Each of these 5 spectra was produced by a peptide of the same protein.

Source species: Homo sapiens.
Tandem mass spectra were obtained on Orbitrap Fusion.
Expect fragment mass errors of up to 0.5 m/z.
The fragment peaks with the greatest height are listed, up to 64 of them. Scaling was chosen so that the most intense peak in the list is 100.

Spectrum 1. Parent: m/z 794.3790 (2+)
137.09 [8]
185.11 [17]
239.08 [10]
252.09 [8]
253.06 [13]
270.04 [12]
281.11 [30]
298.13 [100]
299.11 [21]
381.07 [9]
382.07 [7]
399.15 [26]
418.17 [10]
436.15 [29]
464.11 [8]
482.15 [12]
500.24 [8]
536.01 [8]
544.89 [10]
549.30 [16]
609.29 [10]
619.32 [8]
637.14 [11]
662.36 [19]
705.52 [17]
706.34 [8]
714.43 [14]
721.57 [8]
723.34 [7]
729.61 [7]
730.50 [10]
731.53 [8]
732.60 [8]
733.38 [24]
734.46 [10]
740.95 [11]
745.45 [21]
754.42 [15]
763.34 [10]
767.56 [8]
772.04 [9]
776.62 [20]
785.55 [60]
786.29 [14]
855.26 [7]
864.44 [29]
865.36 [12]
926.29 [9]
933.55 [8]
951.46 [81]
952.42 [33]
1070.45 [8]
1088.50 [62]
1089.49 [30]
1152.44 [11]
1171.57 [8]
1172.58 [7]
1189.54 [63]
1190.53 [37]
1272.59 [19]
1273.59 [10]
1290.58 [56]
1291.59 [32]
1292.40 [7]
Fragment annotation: 185.11 is y1 | 270.04 is a2 | 281.11 is y2-H2O | 298.13 is b2 | 299.11 is y2 | 381.07 is b3-H2O | 399.15 is b3 | 418.17 is y3-H2O | 436.15 is y3 | 482.15 is b4-H2O | 500.24 is b4 | 544.89 is y9^2 | 549.30 is y4 | 609.29 is a5 | 619.32 is b5-H2O | 637.14 is b5 | 662.36 is y5 | 714.43 is y12^2 | 733.38 is y6 | 734.46 is y6+i | 785.55 is precursor-H2O^2 | 855.26 is b7 | 864.44 is y7 | 865.36 is y7+i | 926.29 is b8 | 933.55 is y8-H2O | 951.46 is y8 | 952.42 is y8+i | 1070.45 is y9-H2O | 1088.50 is y9 | 1089.49 is y9+i | 1152.44 is b10 | 1171.57 is y10-H2O | 1189.54 is y10 | 1190.53 is y10+i | 1272.59 is y11-H2O | 1290.58 is y11 | 1291.59 is y11+i
Ranking: {"C(+57.02)HTTHSMALIHNR(+10.01)": "99%"}

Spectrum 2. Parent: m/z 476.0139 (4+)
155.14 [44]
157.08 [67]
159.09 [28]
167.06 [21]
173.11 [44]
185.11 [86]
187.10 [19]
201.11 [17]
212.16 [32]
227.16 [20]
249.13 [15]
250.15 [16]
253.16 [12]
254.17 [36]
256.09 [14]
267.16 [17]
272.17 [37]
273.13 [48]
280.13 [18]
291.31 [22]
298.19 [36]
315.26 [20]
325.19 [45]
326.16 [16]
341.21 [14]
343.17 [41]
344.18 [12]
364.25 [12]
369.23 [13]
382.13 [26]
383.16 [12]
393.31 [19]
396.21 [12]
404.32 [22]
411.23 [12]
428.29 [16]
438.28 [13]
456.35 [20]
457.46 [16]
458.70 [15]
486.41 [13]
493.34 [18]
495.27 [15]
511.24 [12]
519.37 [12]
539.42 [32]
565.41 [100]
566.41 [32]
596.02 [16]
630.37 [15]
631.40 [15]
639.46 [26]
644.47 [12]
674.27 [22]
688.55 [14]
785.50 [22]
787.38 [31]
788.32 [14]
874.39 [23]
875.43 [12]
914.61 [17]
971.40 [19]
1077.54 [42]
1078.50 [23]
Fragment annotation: 155.14 is y1 | 157.08 is a2 | 185.11 is b2 | 254.17 is b3-H2O | 272.17 is b3 | 291.31 is y2 | 325.19 is b4-H2O or y5^2 | 343.17 is b4 | 393.31 is y6^2 | 404.32 is y3 | 428.29 is a5 | 438.28 is b5-H2O | 456.35 is b5 | 519.37 is y4 | 539.42 is y8^2 | 596.02 is y9^2 | 630.37 is y5-H2O or y10-H2O^2 | 639.46 is y10^2 | 785.50 is y6 | 914.61 is y7 | 1077.54 is y8 | 1078.50 is y8+i
Ranking: {"LASALAPSIYEHEDIK(+8.01)K(+8.01)": "99%"}

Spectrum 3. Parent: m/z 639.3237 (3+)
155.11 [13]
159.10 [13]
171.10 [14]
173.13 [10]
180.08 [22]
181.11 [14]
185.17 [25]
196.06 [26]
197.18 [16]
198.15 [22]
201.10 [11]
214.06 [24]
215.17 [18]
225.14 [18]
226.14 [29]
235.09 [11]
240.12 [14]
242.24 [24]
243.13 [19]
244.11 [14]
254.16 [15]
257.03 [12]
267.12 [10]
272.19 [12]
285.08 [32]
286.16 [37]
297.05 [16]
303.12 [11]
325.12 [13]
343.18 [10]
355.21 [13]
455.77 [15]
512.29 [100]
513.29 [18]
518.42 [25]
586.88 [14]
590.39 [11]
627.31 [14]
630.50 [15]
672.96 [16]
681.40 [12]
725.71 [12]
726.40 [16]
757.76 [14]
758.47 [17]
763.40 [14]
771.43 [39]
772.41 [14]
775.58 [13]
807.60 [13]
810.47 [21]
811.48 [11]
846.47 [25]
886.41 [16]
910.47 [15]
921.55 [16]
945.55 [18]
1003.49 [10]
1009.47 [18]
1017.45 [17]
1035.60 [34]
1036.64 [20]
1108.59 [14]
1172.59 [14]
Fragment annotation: 185.17 is y1 | 214.06 is b3-H2O | 285.08 is b4-H2O | 286.16 is y2 | 303.12 is b4 | 455.77 is y7^2 | 512.29 is y4 | 513.29 is y4+i | 586.88 is y9^2 | 627.31 is y5 | 672.96 is y11^2 | 757.76 is y13^2 | 763.40 is y6 | 886.41 is y16^2 | 910.47 is y7 | 1009.47 is y8 | 1172.59 is y9
Ranking: {"GSSAVGLTAYVM(+15.99)K(+8.01)DPETR(+10.01)": "99%"}

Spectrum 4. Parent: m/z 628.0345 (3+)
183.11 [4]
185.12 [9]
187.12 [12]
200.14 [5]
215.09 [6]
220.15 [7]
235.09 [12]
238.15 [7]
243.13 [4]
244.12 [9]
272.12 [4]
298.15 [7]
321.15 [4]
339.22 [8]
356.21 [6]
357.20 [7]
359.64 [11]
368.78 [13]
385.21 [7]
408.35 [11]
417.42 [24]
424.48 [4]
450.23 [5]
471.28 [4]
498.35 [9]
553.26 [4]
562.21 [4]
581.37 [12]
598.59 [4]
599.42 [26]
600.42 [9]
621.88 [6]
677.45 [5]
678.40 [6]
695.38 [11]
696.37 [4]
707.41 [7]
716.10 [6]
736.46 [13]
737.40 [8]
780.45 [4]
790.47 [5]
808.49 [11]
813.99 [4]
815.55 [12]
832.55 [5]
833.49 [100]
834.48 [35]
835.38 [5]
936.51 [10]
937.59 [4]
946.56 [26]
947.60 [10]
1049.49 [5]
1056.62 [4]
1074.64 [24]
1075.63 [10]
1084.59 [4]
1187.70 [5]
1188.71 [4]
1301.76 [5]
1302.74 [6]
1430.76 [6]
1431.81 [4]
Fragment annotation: 185.12 is y1 | 220.15 is b2-H2O | 238.15 is b2 | 272.12 is y2 | 321.15 is b3-H2O | 339.22 is b3 | 368.78 is y6^2 | 385.21 is y3 | 417.42 is y7^2 | 498.35 is y4 | 581.37 is b5 | 599.42 is y5 | 600.42 is y5+i | 677.45 is b6-H2O | 678.40 is b6-NH3 | 695.38 is b6 | 696.37 is b6+i | 716.10 is y12^2 | 736.46 is y6 | 737.40 is y6+i | 780.45 is a7 | 790.47 is b7-H2O | 808.49 is b7 | 813.99 is y14-H2O^2 | 815.55 is y7-H2O | 833.49 is y7 | 834.48 is y7+i | 936.51 is b8 | 937.59 is b8+i | 946.56 is y8 | 947.60 is y8+i | 1049.49 is b9 | 1056.62 is y9-H2O | 1074.64 is y9 | 1075.63 is y9+i | 1187.70 is y10 | 1188.71 is y10+i | 1301.76 is y11 | 1430.76 is y12 | 1431.81 is y12+i
Ranking: {"K(+8.01)TTIENIQLPHTLLSR(+10.01)": "99%"}

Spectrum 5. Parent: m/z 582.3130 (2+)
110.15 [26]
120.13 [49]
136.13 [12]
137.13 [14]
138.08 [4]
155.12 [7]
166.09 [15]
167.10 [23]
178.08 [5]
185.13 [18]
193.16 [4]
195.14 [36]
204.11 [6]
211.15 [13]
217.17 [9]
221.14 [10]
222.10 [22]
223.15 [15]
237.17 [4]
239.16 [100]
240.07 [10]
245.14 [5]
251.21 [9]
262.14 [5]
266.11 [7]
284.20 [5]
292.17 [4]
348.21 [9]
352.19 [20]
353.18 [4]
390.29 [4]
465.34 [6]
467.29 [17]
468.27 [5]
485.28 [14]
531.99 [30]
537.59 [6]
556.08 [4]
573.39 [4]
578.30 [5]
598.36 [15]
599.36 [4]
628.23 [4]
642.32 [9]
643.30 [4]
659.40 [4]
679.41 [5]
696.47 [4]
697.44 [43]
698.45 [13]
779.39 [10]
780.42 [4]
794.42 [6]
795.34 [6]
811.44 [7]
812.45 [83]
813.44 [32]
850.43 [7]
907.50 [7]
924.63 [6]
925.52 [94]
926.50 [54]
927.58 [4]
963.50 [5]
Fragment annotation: 110.15 is imm. H | 136.13 is imm. Y | 167.10 is y1-H2O | 185.13 is y1 | 211.15 is a2 | 221.14 is b2-H2O | 222.10 is b2-NH3 | 239.16 is b2 | 348.21 is y2 | 352.19 is b3 | 353.18 is b3+i | 467.29 is b4 or y3-H2O | 485.28 is y3 | 531.99 is y8^2 | 573.39 is precursor-H2O^2 | 598.36 is y4 | 599.36 is y4+i | 679.41 is b6 | 697.44 is y5 | 698.45 is y5+i | 794.42 is y6-H2O | 812.45 is y6 | 813.44 is y6+i | 907.50 is y7-H2O | 925.52 is y7 | 926.50 is y7+i
Ranking: {"THIDVIHYR(+10.01)": "99%"}

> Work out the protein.
DNA replication licensing factor MCM4 (MCM4, P33991).

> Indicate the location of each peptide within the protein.
CHTTHSMALIHNR (331-343), THIDVIHYR (414-422), LASALAPSIYEHEDIKK (462-478), GSSAVGLTAYVMKDPETR (537-554), KTTIENIQLPHTLLSR (628-643).

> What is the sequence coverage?
Residues covered: 73; residues in the protein: 863; coverage: 8%.